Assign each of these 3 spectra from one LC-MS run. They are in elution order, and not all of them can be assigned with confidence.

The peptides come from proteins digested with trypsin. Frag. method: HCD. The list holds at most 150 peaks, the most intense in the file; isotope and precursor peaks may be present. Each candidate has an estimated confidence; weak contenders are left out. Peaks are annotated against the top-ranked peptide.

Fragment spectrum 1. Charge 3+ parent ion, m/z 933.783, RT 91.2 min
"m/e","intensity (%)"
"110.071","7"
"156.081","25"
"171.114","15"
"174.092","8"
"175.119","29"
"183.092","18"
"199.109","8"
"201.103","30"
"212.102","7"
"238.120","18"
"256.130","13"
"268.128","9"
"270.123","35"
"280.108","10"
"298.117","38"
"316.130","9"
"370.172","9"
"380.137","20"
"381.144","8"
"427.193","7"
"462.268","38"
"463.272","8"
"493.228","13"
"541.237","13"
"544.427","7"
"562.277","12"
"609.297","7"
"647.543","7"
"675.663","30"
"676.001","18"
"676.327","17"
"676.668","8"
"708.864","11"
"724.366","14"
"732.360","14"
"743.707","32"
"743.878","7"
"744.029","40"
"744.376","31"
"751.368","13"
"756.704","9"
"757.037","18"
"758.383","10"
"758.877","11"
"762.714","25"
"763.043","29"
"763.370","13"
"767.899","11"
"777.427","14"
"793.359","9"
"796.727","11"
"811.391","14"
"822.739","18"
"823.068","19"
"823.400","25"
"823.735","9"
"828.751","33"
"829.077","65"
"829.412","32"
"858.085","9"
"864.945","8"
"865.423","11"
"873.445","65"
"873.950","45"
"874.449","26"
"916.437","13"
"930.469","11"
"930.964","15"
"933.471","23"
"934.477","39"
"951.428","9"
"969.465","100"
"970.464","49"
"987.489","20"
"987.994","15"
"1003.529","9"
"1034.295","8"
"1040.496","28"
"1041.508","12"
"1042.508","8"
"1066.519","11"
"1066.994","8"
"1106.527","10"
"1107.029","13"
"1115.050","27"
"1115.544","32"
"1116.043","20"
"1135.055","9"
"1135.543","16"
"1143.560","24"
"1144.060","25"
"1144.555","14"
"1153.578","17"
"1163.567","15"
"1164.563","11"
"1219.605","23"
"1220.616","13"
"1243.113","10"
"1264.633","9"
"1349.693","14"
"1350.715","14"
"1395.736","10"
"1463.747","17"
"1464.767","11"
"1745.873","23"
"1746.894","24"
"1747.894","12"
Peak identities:
175.119 → y1 +R
462.268 → y4 +STV
724.366 → y6 +FD
811.391 → y7 +S
969.465 → y9 +SA
1040.496 → y10 +A
1153.578 → y11 +L
1135.055 → y22 2+
1163.567 → y23 2+ +G
865.423 → y8-NH3
463.272 → y4 iso1
970.464 → y9 iso1
1041.508 → y10 iso1
1042.508 → y10 iso2
Candidate sequences:
1) WSPTGPATSNPNSSIM(ox)LASASFDSTVR with an M+2 precursor: 85%
Formula: C119H185N33O43S

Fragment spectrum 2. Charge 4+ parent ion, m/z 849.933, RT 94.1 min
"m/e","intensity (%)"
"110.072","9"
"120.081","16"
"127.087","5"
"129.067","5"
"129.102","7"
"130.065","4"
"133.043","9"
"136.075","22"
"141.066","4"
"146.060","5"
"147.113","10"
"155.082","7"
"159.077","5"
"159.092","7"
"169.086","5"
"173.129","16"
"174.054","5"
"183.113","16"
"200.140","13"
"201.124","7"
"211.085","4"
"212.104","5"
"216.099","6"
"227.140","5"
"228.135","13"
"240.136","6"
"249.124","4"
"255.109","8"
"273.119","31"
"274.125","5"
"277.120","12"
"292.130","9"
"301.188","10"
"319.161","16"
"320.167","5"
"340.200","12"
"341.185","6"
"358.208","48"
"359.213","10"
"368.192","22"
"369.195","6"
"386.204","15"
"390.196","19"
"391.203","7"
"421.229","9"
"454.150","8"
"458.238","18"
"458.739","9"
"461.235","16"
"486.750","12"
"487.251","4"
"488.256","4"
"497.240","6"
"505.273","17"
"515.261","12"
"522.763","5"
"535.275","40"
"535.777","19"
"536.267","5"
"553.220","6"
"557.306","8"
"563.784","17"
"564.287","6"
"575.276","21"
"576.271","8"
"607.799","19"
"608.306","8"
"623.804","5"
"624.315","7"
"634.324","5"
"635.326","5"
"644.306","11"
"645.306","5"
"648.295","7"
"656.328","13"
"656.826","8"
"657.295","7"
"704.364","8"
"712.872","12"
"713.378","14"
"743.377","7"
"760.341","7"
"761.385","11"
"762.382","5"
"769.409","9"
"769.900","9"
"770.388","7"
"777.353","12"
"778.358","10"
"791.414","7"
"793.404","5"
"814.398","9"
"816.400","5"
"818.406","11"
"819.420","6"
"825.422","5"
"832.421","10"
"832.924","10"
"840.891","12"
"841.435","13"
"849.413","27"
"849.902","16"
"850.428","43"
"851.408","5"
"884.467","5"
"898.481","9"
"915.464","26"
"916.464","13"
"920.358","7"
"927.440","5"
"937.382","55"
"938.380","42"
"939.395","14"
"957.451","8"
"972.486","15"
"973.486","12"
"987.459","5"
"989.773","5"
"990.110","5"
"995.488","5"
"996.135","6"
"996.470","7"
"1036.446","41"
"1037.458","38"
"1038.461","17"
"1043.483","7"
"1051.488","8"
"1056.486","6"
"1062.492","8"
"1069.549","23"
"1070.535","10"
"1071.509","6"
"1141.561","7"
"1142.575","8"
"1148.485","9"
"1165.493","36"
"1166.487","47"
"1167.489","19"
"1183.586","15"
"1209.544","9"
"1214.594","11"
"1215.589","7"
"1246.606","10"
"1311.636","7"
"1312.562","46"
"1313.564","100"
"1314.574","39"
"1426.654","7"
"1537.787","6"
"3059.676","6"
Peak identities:
147.113 → y1 +K
301.188 → y3 +GP
557.306 → y6 +GAQ
704.364 → y7 +F
761.385 → y8 +G
818.406 → y9 +G
915.464 → y10 +P
458.238 → y10 2+
972.486 → y11 +G
486.750 → y11 2+
1069.549 → y12 +P
535.275 → y12 2+
563.784 → y13 2+ +G
1183.586 → y14 +G
421.229 → b6 2+
1214.594 → b9 +VC(cam)N
607.799 → b9 2+
1311.636 → b10 +P
656.328 → b10 2+
712.872 → b11 2+ +I
769.409 → b12 2+ +I
841.435 → b14 2+ +SG
129.102 → y1-H2O
227.140 → y2-NH3
832.421 → b14-H2O 2+
212.104 → GGP internal
120.081 → imm F
133.043 → imm C(cam)
136.075 → imm Y
458.739 → y10 2+ iso1
487.251 → y11 2+ iso1
535.777 → y12 2+ iso1
564.287 → y13 2+ iso1
608.306 → b9 2+ iso1
656.826 → b10 2+ iso1
713.378 → b11 2+ iso1
762.382 → y8 iso1
832.924 → b14-H2O 2+ iso1
916.464 → y10 iso1
973.486 → y11 iso1
1215.589 → b9 iso1
Candidate sequences:
1) RK(cam)ELEQVC(cam)NPIISGLYQGAGGPGPGGFGAQGPK: 25%
2) (cam)-RKELEQVC(cam)NPIISGLYQGAGGPGPGGFGAQGPK: 20%
3) RKE(cam)LEQVC(cam)NPIISGLYQGAGGPGPGGFGAQGPK: 10%
4) RKELE(cam)QVC(cam)NPIISGLYQGAGGPGPGGFGAQGPK: 10%

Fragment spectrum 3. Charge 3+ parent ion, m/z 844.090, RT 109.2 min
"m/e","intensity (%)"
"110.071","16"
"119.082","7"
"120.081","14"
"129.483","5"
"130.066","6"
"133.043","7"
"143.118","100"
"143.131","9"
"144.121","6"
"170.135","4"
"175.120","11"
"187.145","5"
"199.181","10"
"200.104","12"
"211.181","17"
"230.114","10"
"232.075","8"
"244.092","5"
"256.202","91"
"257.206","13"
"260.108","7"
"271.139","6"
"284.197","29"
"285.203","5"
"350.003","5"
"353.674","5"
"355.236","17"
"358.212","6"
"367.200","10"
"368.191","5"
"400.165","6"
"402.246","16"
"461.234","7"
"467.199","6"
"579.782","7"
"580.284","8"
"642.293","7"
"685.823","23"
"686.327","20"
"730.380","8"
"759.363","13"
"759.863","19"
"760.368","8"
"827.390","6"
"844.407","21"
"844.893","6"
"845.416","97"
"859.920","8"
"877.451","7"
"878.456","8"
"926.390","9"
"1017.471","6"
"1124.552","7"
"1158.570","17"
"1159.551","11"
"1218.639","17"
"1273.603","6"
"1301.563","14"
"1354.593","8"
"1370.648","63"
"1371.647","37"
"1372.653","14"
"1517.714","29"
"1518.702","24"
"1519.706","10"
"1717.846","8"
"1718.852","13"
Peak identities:
175.120 → y1 +R
402.246 → y3 +NI
730.380 → y6 +NVD
877.451 → y7 +F
1158.570 → y10 +SGH
579.782 → y10 2+
1273.603 → y11 +D
1370.648 → y12 +P
685.823 → y12 2+
1517.714 → y13 +F
759.363 → y13 2+
1717.846 → y15 +SI
284.197 → b2 +(cam)-LI
355.236 → b3 +A
827.390 → b15 2+
143.118 → a1
256.202 → a2
200.104 → AQ internal
232.075 → AC(cam) internal
260.108 → C(cam)V internal
271.139 → AQA internal
358.212 → IFP internal
110.071 → imm H
120.081 → imm F
133.043 → imm C(cam)
144.121 → a1 iso1
257.206 → a2 iso1
285.203 → b2 iso1
580.284 → y10 2+ iso1
686.327 → y12 2+ iso1
759.863 → y13 2+ iso1
760.368 → y13 2+ iso2
1371.647 → y12 iso1
1372.653 → y12 iso2
1718.852 → y15 iso1
Candidate sequences:
1) (cam)-LIAQAC(cam)VSIFPDSGHFNVDNIR: 70%